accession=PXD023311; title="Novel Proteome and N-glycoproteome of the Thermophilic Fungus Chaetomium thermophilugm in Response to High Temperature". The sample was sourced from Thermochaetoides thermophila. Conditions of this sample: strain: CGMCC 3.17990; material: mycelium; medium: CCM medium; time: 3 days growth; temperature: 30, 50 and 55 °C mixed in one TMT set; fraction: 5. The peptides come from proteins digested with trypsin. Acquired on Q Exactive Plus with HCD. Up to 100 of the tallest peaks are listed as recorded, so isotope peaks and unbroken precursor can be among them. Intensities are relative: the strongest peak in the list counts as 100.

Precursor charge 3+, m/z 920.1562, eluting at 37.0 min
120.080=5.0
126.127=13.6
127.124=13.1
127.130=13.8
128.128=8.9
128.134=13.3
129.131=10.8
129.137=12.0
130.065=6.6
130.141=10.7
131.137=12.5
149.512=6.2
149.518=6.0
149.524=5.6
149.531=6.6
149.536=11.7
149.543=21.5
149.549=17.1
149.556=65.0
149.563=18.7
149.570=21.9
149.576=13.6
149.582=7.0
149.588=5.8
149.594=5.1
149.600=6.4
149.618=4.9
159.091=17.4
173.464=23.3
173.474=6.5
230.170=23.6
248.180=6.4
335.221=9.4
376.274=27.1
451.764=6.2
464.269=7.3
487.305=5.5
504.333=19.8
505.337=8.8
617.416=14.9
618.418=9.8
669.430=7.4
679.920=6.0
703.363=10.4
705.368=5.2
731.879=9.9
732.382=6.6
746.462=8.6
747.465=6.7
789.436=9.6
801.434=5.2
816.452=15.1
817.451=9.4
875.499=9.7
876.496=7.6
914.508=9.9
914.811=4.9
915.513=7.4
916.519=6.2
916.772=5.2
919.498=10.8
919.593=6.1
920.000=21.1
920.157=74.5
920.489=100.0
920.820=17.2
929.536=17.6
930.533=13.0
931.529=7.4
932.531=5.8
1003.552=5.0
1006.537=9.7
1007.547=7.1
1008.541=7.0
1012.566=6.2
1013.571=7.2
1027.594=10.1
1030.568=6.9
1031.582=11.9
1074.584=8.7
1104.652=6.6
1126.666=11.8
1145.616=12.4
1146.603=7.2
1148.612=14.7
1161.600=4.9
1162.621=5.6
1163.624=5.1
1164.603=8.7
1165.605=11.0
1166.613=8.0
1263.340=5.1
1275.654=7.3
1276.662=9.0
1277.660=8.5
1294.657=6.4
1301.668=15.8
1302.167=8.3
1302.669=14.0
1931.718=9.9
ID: (+229.16)-YAPVEIVDEVIAMWEDHRK(+229.16) (90%)
Theoretical neutral mass: 2757.4566 Da
Precursor error: -3.5 ppm
Cleavages seen: 5 of 18
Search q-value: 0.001
Source protein: serine--tRNA ligase (CTHT_0028030, G0S7G2)
Protein's organism: Chaetomium thermophilum
Fragment annotation: [(920.49, "precursor+++ iso1"), (920.16, "precursor+++"), (376.27, "y1"), (230.17, "tag ion"), (159.09, "imm W"), (920.82, "precursor+++ iso2"), (1301.67, "y8"), (1302.67, "y8 iso1"), (127.13, "tag reporter"), (126.13, "tag reporter"), (128.13, "tag reporter"), (127.12, "tag reporter"), (131.14, "tag reporter"), (129.14, "tag reporter"), (129.13, "tag reporter"), (130.14, "tag reporter"), (789.44, "b5"), (335.22, "y3++"), (128.13, "tag reporter"), (669.43, "y3"), (464.27, "b2")]